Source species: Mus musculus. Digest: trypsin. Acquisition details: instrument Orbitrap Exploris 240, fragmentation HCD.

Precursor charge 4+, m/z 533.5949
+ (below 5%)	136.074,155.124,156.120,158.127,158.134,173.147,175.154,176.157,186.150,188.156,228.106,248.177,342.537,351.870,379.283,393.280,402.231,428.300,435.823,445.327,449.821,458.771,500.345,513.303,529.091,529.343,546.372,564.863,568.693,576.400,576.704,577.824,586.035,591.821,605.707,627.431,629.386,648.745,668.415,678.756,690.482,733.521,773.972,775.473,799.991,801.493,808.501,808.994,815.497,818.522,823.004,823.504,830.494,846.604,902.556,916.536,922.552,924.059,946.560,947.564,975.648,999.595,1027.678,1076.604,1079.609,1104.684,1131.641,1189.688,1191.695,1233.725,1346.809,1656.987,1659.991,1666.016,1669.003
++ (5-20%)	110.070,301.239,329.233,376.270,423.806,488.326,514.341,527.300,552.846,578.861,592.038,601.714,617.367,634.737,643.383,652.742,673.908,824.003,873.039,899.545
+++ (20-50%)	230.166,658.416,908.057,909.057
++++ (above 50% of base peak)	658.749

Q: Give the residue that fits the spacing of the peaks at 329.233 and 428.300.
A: Delta = 99.067; match: valine (V) (residue mass 99.068).

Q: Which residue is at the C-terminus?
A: Lysine, symbol K.

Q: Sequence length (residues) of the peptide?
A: Number of residues: 10.

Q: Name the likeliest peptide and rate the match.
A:
- [+229.1629]-VVK[+229.1629]LEEELK[+229.1629]K[+229.1629] (confidence 99%)

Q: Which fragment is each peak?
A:
230.17  intact tag
301.24  a1
329.23  b1
376.27  y1
393.28  b3^2
423.81  y3^2
428.30  b2
449.82  b4^2
488.33  y4^2
514.34  b5^2
529.09  parent-H2O^4
529.34  parent-NH3^4
552.85  y5^2
568.69  y8^3
578.86  b6^2
586.04  b9^3
601.71  y9^3
617.37  y6^2
643.38  b7^2
673.91  y7^2
733.52  y2
846.60  y3
975.65  y4
1027.68  b5
1104.68  y5
1233.73  y6
1346.81  y7

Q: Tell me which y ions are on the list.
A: y1, y2, y3, y4, y5, y6, y7, y8 and y9.

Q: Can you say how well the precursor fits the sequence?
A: The computed m/z is 533.6023; the error is therefore -13.8 ppm.